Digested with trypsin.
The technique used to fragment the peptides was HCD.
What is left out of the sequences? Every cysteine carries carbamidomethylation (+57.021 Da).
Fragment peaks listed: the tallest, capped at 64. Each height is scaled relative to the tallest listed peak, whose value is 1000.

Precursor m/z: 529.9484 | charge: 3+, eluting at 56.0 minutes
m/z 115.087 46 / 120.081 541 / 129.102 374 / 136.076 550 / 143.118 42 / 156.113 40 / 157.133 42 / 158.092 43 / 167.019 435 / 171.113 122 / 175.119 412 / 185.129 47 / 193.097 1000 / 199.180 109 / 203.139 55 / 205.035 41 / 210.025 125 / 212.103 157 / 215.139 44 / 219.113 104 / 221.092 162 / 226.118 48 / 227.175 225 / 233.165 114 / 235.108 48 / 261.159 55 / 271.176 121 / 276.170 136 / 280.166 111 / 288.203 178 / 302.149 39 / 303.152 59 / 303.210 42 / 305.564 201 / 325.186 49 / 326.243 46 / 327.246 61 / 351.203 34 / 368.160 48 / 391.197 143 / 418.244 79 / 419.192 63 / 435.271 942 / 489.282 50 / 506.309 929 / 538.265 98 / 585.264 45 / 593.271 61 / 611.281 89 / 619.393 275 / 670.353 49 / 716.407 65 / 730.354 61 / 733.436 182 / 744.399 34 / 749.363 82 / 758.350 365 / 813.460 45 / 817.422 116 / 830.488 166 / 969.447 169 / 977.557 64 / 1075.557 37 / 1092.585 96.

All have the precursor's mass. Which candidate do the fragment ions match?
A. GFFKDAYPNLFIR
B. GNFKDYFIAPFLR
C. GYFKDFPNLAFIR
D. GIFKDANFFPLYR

C fits best. b and y ions matched to peaks: 3 for A, 3 for B, 15 for C and 2 for D.

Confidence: almost certain, 99%
Explained peaks: a2 at 193.097, y3 at 435.271, y4 at 506.309, imm(Y) at 136.076, imm(F) at 120.081, y1 at 175.119, b6 at 758.350, y5 at 619.393, y6 at 733.436, y2 at 288.203, b8 at 969.447, y7 at 830.488, b2 at 221.092, internal PN at 212.103, internal FKD at 391.197, internal FK at 276.170, y2-NH3 at 271.176, internal FI-CO at 233.165, internal AF at 219.113, internal FKDF at 538.265, y9 at 1092.585, b5 at 611.281, y3-NH3 at 418.244, y6-NH3 at 716.407, y8 at 977.557, b5-H2O at 593.271, a6 at 730.354, internal FI at 261.159, y8++ at 489.282, internal PNL at 325.186, b3 at 368.160, internal LA at 185.129, y7-NH3 at 813.460, y1-NH3 at 158.092, internal LA-CO at 157.133, y9-NH3 at 1075.557